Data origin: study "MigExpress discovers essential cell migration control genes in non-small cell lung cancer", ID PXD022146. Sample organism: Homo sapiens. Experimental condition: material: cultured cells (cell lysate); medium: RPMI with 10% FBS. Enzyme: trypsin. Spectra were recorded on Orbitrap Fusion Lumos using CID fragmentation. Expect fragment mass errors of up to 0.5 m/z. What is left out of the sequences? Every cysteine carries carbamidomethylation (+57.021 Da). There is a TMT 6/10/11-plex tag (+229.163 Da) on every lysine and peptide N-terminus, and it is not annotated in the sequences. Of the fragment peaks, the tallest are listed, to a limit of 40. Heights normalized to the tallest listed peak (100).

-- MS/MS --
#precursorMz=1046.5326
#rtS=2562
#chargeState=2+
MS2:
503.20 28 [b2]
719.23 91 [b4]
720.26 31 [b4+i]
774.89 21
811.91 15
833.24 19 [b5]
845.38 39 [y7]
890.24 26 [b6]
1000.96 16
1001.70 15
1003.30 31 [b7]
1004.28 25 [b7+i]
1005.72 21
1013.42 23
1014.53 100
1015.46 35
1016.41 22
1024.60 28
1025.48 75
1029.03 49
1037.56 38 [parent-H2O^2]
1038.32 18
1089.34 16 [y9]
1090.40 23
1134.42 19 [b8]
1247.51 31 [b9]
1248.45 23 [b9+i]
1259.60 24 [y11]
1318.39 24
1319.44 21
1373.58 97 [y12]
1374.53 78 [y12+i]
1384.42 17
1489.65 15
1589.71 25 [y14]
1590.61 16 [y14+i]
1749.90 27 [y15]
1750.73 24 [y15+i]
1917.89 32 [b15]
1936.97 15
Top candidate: LCTDNGIMIAWNGIER
Certainty: confident, 99%
Formula: C87[13C]4H147N24[15N]O27S2
Calculated monoisotopic mass: 2091.0444 Da
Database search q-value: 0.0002
Organism: Homo sapiens
Order not fixed by the main ion series: T3-D4, A10-E15